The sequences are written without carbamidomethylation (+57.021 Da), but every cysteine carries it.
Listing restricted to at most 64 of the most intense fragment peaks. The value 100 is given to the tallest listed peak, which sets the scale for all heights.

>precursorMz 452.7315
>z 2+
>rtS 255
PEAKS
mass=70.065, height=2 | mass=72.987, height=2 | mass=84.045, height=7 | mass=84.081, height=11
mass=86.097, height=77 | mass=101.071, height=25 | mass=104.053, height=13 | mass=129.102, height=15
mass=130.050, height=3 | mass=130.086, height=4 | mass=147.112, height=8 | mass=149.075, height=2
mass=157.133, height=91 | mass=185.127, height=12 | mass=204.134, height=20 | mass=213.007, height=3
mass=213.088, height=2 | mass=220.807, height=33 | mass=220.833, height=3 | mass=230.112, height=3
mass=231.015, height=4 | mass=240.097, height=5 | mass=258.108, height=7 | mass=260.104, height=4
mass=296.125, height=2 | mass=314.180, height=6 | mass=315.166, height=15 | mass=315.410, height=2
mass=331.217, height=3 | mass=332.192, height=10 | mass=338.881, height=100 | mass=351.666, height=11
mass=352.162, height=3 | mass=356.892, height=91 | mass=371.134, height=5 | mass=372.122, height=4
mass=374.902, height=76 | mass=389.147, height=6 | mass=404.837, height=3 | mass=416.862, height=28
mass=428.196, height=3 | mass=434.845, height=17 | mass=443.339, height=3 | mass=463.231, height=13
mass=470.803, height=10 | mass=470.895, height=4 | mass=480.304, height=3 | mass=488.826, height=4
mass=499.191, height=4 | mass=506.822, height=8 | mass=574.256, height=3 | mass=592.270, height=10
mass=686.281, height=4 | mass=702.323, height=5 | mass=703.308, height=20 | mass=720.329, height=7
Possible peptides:
#1 AIQEMQGK - 99%
Monoisotopic mass: 903.4484 Da; Mass error: +0.0 ppm; Backbone bonds with an ion: 6 of 7; Source protein: Nuclear localization sequence-binding protein (NSR1, P27476); Location: 225-232; Taxon: Saccharomyces cerevisiae; Neutral mass: 903.448 Da
Annotation: immonium E-H2O (84.045), immonium K-NH3 (84.081), immonium L/I (86.097), immonium Q (101.071), immonium M (104.053), y1-H2O (129.102), y1-NH3 (130.086), y1 (147.112), a2 (157.133), b2 (185.127), y2 (204.134), y3-H2O (314.180), y3-NH3 (315.166), y3 (332.192), y6-H2O^2 (351.666), int(QEM-H2O) (371.134), int(QEM) (389.147), y4 (463.231), y5-H2O (574.256), y5 (592.270), y6-H2O (702.323), y6-NH3 (703.308), y6 (720.329)

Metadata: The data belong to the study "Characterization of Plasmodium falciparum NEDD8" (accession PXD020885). The sample was prepared from Saccharomyces cerevisiae. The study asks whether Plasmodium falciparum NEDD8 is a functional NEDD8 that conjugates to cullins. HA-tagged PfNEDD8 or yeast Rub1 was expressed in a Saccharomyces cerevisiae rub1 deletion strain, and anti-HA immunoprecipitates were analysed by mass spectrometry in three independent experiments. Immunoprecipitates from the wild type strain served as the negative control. Conditions of this sample: strain: BY4741; material: anti-HA immunoprecipitate of cell lysate; genotype: wild type; treatment: anti-HA immunoprecipitation; medium: YPD; extract: in-gel tryptic digest. Proteolytic enzyme: trypsin. Spectra were acquired by HCD fragmentation; the instrument was Q Exactive HF.